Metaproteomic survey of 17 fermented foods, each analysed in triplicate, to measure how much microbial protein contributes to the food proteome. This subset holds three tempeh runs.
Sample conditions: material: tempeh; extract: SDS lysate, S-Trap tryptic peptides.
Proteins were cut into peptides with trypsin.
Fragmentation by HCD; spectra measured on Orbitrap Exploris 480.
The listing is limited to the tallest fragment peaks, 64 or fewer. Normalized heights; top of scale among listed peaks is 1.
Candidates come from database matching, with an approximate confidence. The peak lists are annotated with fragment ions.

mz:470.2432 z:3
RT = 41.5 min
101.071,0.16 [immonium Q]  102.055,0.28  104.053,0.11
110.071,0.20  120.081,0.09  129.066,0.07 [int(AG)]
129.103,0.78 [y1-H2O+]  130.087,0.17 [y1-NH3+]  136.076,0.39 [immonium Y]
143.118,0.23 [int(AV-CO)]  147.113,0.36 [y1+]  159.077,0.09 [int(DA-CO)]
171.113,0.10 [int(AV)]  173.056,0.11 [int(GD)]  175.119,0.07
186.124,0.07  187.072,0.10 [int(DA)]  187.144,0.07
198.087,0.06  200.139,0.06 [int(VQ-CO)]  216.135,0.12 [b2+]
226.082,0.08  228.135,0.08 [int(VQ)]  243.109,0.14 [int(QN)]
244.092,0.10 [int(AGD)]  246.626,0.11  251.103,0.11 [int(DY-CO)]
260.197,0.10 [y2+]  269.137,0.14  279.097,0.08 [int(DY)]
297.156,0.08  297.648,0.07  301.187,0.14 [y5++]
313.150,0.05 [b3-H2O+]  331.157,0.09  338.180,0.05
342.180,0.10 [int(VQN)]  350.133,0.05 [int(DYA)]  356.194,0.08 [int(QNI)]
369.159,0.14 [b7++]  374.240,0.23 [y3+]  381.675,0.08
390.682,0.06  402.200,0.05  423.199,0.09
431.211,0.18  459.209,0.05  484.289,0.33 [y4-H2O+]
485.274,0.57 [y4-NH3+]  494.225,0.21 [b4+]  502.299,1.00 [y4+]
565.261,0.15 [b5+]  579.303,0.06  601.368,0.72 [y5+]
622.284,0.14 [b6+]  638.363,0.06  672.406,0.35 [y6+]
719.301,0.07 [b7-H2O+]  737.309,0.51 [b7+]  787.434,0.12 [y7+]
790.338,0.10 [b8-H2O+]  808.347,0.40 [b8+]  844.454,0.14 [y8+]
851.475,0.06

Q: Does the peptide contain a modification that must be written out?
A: No.

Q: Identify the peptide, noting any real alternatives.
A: SKDYAGDAVQNIK
Posterior probability: 99%

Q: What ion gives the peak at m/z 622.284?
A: The peak at m/z 622.284 is assigned to b6+, which represents the first 6 residues (SKDYAG), charge 1+.

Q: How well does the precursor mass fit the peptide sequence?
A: The theoretical value, m/z 470.2404, yields a relative error of +5.9 ppm.